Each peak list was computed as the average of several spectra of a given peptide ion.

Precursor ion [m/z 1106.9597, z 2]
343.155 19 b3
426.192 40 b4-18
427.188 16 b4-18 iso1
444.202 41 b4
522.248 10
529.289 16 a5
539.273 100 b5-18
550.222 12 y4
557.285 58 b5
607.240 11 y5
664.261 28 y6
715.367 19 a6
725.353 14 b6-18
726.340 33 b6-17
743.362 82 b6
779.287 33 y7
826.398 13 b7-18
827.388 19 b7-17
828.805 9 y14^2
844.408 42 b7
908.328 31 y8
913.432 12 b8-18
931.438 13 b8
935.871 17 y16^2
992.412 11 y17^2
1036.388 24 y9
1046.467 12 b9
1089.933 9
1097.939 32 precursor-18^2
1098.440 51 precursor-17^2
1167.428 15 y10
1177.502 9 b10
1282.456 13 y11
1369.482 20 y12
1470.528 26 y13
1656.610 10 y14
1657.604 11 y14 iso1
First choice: DNLTLWTSDMQEDGGDEMR
Est. probability: 99%
Modifications: none; Theoretical neutral mass: 2211.9049 Da; Cleavages seen: 14 of 18; Residues the ladder does not order: D1-N2, D16-R19

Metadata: The sample was obtained from Zea mays. Fragmentation technique: CID.